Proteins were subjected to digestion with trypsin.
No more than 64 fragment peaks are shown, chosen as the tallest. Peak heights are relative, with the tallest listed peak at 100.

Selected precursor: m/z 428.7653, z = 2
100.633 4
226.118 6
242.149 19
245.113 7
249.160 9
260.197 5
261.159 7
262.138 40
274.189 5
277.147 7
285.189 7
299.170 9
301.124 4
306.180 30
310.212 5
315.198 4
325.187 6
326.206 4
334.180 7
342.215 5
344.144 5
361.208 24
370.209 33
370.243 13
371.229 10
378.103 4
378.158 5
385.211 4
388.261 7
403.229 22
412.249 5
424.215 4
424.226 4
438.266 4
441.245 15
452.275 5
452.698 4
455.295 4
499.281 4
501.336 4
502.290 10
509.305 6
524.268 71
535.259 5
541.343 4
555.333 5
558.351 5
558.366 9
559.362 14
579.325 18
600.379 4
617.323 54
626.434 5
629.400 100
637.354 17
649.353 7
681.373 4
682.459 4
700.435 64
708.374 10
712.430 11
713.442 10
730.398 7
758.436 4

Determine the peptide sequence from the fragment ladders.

The neutral mass is 855.516 Da for the 2+ precursor at m/z 428.7653.

In the y series, reading runs from the C-terminus and begins at water plus a proton (19.018):
y2 260.197: +241.179 = possibly K + L/I (order not shown)
y3 388.261: +128.064 = Q
y4 501.336: +113.075 = L/I
y5 558.366: +57.030 = G
y6 629.400: +71.034 = A
y7 700.435: +71.035 = A
From the last y ion to the whole peptide (MH+): 156.09 = V with the terminal +57.02

The steps fix [+57.0215]-VAAGLQ{241.179}, where a mass stands for residues that they leave open. L is written for L/I.

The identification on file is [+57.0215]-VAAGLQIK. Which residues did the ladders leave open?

The gap of 241.179 is IK, calculated 241.179.
Whole peptide: calculated 855.518 Da, measured 855.516.

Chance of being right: 0.90
Peaks accounted for:
242.149,int. AGL
260.197,y(2)
299.170,b(3)
315.198,y(6)(2+)
370.209,int. AGLQ
370.243,y(3)-H2O
371.229,y(3)-NH3
388.261,y(3)
501.336,y(4)
541.343,y(5)-NH3
558.366,y(5)
579.325,b(6)-H2O
629.400,y(6)
700.435,y(7)